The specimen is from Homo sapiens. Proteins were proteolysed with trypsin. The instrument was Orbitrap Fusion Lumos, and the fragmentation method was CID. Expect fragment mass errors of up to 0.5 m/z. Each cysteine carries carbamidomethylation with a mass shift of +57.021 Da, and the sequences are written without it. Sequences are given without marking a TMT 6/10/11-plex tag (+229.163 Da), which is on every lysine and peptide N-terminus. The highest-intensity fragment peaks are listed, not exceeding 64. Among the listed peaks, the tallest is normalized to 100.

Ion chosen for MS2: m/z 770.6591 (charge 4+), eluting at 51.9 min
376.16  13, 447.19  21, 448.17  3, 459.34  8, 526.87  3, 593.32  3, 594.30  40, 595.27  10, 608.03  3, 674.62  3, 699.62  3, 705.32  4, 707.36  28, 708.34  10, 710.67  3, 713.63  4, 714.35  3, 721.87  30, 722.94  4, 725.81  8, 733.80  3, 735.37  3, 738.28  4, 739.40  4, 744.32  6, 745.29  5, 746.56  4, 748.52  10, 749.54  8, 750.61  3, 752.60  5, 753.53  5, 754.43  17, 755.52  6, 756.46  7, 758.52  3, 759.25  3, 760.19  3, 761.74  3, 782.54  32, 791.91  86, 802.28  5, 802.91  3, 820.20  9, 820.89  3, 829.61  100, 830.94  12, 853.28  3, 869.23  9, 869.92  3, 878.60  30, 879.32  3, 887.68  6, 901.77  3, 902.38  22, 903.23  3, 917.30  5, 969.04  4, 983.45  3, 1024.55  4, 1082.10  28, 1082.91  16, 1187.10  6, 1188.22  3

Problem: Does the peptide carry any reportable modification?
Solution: Modifications to report: none.

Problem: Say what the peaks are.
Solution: 376.16 y1, 447.19 y2, 594.30 y3, 707.36 y4, 459.34 y6 2+, 754.43 y11 2+, 830.94 y13 2+, 969.04 y15 2+, 705.32 b4, 983.45 b6, 1024.55 b15 2+, 1082.10 b16 2+, 721.87 b16 3+, 1187.10 b18 2+, 791.91 b18 3+, 829.61 b19 3+, 902.38 b21 3+, 878.60 y14-H2O 2+ or b20 3+, 448.17 y2 isotope, 595.27 y3 isotope, 708.34 y4 isotope

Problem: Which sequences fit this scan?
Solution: DVFNMFCYLGPHLSHDPILFAK
Probability correct: 99%

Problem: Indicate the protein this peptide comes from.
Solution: THO complex subunit 2 (THOC2, Q8NI27), residues 430 to 451.

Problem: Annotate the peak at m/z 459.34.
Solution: Peak at m/z 459.34, assigned y6 2+: the last 6 residues (PILFAK), charge 2+.

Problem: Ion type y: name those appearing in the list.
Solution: y1, y2, y3, y4, y6, y11, y13 and y15.